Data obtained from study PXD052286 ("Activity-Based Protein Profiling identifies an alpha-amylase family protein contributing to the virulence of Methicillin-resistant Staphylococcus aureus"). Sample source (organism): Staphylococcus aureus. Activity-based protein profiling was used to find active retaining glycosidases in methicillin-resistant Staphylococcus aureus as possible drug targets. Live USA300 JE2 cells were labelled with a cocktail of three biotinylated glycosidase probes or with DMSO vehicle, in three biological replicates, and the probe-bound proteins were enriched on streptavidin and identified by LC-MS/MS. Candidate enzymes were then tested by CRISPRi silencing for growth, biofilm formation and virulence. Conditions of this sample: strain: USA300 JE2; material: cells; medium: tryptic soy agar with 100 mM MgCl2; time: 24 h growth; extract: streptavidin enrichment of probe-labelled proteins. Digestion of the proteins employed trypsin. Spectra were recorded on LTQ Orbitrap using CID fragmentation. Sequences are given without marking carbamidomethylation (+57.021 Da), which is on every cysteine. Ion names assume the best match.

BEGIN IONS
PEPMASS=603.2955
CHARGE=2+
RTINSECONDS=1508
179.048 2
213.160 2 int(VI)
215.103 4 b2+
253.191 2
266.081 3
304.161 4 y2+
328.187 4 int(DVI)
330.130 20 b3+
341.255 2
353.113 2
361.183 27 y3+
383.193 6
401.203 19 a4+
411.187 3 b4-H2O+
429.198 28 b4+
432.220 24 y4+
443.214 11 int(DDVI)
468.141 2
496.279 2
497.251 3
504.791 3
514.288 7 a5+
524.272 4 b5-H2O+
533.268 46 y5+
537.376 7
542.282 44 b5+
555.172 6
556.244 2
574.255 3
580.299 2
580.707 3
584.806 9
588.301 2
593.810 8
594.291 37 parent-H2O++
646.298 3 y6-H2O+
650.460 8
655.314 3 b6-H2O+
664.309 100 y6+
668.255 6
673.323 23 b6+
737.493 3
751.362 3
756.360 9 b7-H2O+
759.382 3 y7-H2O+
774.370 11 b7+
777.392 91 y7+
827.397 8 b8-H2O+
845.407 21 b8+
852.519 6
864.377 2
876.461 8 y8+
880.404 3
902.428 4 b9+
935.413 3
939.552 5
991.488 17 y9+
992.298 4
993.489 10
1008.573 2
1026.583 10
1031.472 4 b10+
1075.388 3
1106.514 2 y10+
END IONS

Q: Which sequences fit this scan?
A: VDDVIMTAGER (0.99)

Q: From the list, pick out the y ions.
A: y2, y3, y4, y5, y6, y7, y8, y9 and y10.